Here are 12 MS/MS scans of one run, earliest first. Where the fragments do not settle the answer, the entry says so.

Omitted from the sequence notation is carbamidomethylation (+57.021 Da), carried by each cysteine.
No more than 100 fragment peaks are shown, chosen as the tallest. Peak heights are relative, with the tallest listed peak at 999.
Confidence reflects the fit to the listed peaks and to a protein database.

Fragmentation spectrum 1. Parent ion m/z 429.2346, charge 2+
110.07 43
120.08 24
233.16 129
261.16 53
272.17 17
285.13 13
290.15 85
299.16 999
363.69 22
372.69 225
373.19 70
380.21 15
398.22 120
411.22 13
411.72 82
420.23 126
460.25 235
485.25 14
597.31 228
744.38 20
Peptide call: LFHSTPR, 0.99
Precursor neutral mass: 856.455 Da
Ions assigned:
imm(H): 110.07
imm(F): 120.08
a2: 233.16
b2: 261.16
y2: 272.17
internal-FH: 285.13
y5-H2O 2+: 290.15
y5 2+: 299.16
y6-H2O 2+: 363.69
y6 2+: 372.69
b3-H2O: 380.21
b3: 398.22
parent-H2O 2+: 420.23
y4: 460.25
b4: 485.25
y5: 597.31
y6: 744.38

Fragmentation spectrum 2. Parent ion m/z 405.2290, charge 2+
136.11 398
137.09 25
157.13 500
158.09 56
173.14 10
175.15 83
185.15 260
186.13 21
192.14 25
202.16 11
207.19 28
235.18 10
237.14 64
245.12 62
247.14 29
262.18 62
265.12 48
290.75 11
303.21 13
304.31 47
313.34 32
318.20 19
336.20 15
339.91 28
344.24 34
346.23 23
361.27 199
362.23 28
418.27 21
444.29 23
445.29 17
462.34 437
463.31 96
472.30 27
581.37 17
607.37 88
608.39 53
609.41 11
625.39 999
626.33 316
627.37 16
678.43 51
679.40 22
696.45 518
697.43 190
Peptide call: LAYTVSR, 0.60
Precursor neutral mass: 808.443 Da
Ions assigned:
y2-NH3: 245.12

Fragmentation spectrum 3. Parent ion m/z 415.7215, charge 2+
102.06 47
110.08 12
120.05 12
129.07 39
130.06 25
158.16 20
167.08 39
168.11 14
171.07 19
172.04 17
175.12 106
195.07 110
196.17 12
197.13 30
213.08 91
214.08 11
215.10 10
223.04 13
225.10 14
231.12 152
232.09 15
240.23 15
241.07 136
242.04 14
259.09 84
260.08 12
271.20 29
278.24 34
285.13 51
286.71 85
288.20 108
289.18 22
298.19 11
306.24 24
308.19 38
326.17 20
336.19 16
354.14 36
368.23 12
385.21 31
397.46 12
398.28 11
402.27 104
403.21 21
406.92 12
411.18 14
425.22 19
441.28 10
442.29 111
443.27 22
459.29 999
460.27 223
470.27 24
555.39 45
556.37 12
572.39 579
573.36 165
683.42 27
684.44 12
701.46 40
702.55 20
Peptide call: EELGNLR, 0.85
Precursor neutral mass: 829.428 Da
Ions assigned:
y1: 175.12
b2: 259.09
y2: 288.20
y3-NH3: 385.21
b4-H2O: 411.18

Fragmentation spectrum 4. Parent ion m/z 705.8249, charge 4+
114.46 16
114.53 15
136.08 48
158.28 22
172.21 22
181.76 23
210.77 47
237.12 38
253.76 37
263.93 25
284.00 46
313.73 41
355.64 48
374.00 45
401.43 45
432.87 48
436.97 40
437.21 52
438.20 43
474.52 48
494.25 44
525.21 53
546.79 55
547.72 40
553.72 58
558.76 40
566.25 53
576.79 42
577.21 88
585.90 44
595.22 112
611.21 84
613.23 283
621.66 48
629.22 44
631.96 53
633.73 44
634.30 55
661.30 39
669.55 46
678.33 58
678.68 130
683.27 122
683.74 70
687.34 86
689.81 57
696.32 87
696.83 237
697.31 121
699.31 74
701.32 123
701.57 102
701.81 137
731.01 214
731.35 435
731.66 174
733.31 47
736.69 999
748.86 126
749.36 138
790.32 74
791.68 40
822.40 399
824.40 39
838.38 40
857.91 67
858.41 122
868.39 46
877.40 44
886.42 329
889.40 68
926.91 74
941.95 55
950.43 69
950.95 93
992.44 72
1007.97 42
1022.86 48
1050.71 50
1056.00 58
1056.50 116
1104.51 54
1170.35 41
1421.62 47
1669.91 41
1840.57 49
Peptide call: MSSSGYPPNQGAFSTEQSHYPPHSVK, 0.60
Precursor neutral mass: 2819.270 Da
Ions assigned:
imm(Y): 136.08
internal-PPNQ: 437.21
b6-H2O: 595.22
b6: 613.23
y12-NH3 2+: 696.83
parent-H2O 4+: 701.32
parent-NH3 4+: 701.57
parent-NH3 4+ isotope: 701.81
y20 3+: 736.69
y13 2+: 748.86
y13 2+ isotope: 749.36
y14 2+: 822.40
y15 2+: 857.91
y15 2+ isotope: 858.41
y16 2+: 886.42
y19 2+: 1056.00
y19 2+ isotope: 1056.50

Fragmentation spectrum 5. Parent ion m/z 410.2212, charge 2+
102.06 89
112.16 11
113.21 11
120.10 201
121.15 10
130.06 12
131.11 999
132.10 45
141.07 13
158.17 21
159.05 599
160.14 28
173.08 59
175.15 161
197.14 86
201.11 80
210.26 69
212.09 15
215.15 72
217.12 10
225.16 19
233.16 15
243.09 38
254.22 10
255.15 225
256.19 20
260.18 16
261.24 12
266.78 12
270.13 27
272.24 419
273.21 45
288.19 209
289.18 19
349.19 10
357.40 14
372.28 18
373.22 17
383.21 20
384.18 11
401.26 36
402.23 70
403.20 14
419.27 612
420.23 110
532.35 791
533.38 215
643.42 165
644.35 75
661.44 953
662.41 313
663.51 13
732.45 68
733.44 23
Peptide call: SAEIFPR, 0.60
Precursor neutral mass: 818.428 Da
Ions assigned:
y5-NH3: 644.35

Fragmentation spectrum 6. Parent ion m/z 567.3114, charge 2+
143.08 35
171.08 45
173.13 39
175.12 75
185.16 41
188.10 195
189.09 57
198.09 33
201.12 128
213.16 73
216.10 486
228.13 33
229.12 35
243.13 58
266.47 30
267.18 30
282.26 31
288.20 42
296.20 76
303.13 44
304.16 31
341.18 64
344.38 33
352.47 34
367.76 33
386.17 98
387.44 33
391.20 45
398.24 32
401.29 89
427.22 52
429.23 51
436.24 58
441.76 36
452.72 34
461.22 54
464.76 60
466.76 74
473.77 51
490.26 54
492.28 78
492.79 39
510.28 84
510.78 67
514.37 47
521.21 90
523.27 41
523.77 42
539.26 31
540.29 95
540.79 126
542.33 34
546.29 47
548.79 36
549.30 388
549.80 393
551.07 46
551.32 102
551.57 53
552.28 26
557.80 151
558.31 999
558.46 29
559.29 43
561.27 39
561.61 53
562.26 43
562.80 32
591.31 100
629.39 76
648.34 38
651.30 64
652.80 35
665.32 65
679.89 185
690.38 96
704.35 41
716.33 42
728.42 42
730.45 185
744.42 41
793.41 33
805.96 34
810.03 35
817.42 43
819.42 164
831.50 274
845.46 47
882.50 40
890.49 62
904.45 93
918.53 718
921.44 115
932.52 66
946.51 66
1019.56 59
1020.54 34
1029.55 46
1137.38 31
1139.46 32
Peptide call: NTSTTDIILR, 0.99
Precursor neutral mass: 1132.608 Da
Ions assigned:
y1: 175.12
a2: 188.10
b2-H2O: 198.09
b2: 216.10
y2: 288.20
b3: 303.13
b4-H2O: 386.17
y3: 401.29
y9 2+: 510.28
y4: 514.37
parent-H2O 2+: 558.31
y5: 629.39
y6: 730.45
y7: 831.50
y8: 918.53
y9: 1019.56

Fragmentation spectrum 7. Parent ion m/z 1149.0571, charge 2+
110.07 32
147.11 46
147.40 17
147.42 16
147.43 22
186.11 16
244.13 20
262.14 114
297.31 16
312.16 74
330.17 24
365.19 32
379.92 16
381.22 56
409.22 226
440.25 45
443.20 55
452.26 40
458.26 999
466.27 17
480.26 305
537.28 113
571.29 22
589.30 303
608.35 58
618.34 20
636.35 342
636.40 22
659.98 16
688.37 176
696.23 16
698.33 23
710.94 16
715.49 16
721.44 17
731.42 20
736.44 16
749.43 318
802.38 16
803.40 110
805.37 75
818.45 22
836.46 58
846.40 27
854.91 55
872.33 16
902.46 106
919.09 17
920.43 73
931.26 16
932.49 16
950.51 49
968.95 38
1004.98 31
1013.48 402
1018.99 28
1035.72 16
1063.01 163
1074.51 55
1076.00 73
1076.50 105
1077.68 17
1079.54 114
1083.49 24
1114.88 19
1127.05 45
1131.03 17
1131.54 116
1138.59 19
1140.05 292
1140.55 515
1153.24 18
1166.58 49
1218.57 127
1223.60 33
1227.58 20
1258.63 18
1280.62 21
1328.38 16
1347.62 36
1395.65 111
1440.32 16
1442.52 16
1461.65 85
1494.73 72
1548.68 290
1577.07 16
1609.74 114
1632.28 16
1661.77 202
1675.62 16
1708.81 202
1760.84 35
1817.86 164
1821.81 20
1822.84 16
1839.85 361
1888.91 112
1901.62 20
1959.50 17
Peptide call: TAVHAGVISNESGGDVDVMPVDK, 0.99
Precursor neutral mass: 2296.100 Da
Ions assigned:
imm(H): 110.07
y1: 147.11
y2-H2O: 244.13
y2: 262.14
internal-PVD: 312.16
internal-VHAG: 365.19
a4: 381.22
b4: 409.22
y4-H2O: 440.25
internal-DVMP: 443.20
a5: 452.26
y4: 458.26
b5: 480.26
b6: 537.28
y5-H2O: 571.29
y5: 589.30
a7: 608.35
b7-H2O: 618.34
b7: 636.35
y6: 688.37
b15 2+: 698.33
a8: 721.44
b8-H2O: 731.42
b8: 749.43
y7: 803.40
b17 2+: 805.37
b9-H2O: 818.45
b9: 836.46
b18-NH3 2+: 846.40
b18 2+: 854.91
y8: 902.46
b19 2+: 920.43
b10-H2O: 932.49
b10: 950.51
b20 2+: 968.95
y20 2+: 1013.48
y21 2+: 1063.01
y10: 1074.51
b22 2+: 1076.00
b22 2+ isotope: 1076.50
b11: 1079.54
y11: 1131.54
a12: 1138.59
parent-H2O 2+: 1140.05
parent-NH3 2+: 1140.55
b12: 1166.58
y12: 1218.57
b13: 1223.60
b14: 1280.62
y13: 1347.62
b15: 1395.65
y14: 1461.65
b16: 1494.73
y15: 1548.68
b17: 1609.74
y16: 1661.77
b18: 1708.81
y17: 1760.84
y18: 1817.86
b19-NH3: 1822.84
b19: 1839.85
y19: 1888.91

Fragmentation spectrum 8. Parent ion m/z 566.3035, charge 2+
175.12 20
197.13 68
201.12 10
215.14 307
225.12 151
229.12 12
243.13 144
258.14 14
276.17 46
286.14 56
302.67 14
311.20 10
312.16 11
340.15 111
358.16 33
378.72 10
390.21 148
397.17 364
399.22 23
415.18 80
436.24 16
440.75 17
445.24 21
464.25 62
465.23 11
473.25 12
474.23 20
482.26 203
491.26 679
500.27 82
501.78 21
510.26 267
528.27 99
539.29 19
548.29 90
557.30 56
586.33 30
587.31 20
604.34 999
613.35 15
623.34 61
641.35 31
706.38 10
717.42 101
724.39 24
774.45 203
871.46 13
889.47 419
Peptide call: ELDGLLTNTR, 0.99
Precursor neutral mass: 1130.592 Da
Ions assigned:
y1: 175.12
internal-LD-CO: 201.12
a2: 215.14
b2-H2O: 225.12
internal-LD: 229.12
b2: 243.13
y2: 276.17
internal-LDG: 286.14
y5 2+: 302.67
b3-H2O: 340.15
b3: 358.16
y7-H2O 2+: 378.72
y3: 390.21
b4-H2O: 397.17
internal-LDGL: 399.22
b4: 415.18
y8-H2O 2+: 436.24
y8 2+: 445.24
y4-H2O: 473.25
y4-NH3: 474.23
y4: 491.26
a5: 500.27
y9 2+: 501.78
b5-H2O: 510.26
b5: 528.27
parent-H2O 2+: 557.30
y5-H2O: 586.33
y5-NH3: 587.31
y5: 604.34
a6: 613.35
b6-H2O: 623.34
b6: 641.35
y6: 717.42
b7-H2O: 724.39
y7: 774.45
y8-H2O: 871.46
y8: 889.47

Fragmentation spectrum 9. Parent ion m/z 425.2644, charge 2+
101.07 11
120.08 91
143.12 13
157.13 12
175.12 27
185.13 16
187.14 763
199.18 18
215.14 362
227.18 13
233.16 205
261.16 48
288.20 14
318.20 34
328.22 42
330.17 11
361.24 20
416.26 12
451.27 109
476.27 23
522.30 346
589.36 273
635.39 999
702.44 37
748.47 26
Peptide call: TLLAYLR, 0.99
Precursor neutral mass: 848.514 Da
Ions assigned:
internal-LA-CO: 157.13
y1: 175.12
internal-LA: 185.13
a2: 187.14
internal-LL-CO: 199.18
b2: 215.14
internal-LL: 227.18
y2: 288.20
y5 2+: 318.20
b3: 328.22
parent-H2O 2+: 416.26
y3: 451.27
y4: 522.30
y5: 635.39
y6: 748.47

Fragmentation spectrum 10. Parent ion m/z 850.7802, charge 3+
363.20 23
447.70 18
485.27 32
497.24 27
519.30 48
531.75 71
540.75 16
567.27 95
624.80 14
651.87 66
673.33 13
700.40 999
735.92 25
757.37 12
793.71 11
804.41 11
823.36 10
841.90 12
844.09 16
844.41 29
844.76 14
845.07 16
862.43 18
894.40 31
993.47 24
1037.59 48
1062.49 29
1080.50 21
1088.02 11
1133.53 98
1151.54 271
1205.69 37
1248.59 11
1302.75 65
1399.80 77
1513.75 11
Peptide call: MPPPEEAAAVSAPPPAPAGTLLPGPSK, 0.85
Precursor neutral mass: 2549.319 Da
Ions assigned:
internal-APPP: 363.20
y5: 485.27
y11 2+: 519.30
y14 2+: 651.87
y15 2+: 700.40
y16 2+: 735.92
b8: 823.36
b9: 894.40
b10: 993.47
y11: 1037.59
b11-H2O: 1062.49
b11: 1080.50
b12-H2O: 1133.53
b12: 1151.54
y13: 1205.69
b13: 1248.59
y14: 1302.75
y15: 1399.80
b16: 1513.75

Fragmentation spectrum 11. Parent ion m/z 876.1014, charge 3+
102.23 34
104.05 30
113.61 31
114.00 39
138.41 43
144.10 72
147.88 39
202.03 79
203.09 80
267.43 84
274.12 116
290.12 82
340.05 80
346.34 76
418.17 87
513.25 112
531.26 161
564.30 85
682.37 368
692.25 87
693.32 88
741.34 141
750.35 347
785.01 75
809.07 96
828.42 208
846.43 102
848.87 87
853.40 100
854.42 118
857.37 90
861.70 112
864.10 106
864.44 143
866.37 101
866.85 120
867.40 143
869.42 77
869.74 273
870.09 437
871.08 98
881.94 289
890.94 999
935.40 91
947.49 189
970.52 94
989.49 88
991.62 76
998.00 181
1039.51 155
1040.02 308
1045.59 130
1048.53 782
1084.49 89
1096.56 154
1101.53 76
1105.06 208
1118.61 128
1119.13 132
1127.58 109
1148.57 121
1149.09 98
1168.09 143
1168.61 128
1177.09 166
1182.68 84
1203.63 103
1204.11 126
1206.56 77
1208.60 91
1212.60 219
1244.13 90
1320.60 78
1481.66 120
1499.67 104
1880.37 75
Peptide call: MAAGSITTLPALPEDGGSGAFPPGHFK, 0.90
Precursor neutral mass: 2625.282 Da
Ions assigned:
imm(M): 104.05
b2: 203.09
b3: 274.12
b5: 418.17
b6-H2O: 513.25
b6: 531.26
y6: 682.37
y14-NH3 2+: 693.32
y15-H2O 2+: 741.34
y15 2+: 750.35
b9-H2O: 828.42
b9: 846.43
parent-H2O 3+: 870.09
y18-H2O 2+: 881.94
y18 2+: 890.94
y19 2+: 947.49
y20-NH3 2+: 989.49
y20 2+: 998.00
y21-H2O 2+: 1039.51
y21-NH3 2+: 1040.02
y21 2+: 1048.53
y22-NH3 2+: 1096.56
y11: 1101.53
y22 2+: 1105.06
y23 2+: 1148.57
y24-H2O 2+: 1168.09
y24 2+: 1177.09
y25-H2O 2+: 1203.63
y25-NH3 2+: 1204.11
y25 2+: 1212.60
y15-H2O: 1481.66
y15: 1499.67

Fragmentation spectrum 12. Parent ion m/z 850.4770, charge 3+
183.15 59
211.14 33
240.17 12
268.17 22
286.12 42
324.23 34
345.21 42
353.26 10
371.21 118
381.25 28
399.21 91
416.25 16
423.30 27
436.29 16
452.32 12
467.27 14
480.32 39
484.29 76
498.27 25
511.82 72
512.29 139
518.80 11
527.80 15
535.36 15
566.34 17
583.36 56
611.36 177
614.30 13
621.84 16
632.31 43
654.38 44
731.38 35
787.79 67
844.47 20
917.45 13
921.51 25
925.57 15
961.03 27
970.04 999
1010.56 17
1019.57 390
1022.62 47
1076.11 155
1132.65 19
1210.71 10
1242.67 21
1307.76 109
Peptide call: MGPIIVPPGGHSVPSTPPVVTIAPTK, 0.90
Precursor neutral mass: 2548.409 Da
Ions assigned:
internal-PI-CO: 183.15
internal-PI: 211.14
internal-GPI: 268.17
b3: 286.12
internal-PII: 324.23
y3: 345.21
a4: 371.21
internal-GPII: 381.25
b4: 399.21
y4: 416.25
internal-PIIV: 423.30
a5: 484.29
y10 2+: 511.82
b5: 512.29
a6: 583.36
b6: 611.36
b13 2+: 621.84
y13 2+: 654.38
y24 3+: 787.79
y17 2+: 844.47
y19 2+: 921.51
y9: 925.57
y20-H2O 2+: 961.03
y20 2+: 970.04
y21-H2O 2+: 1010.56
y21 2+: 1019.57
y10: 1022.62
y22 2+: 1076.11
y23 2+: 1132.65
y12: 1210.71
b13: 1242.67
y13: 1307.76

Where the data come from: Sample details: run type: standard. Spectra were acquired by HCD fragmentation. No biological sample was used; the peptides were synthesised.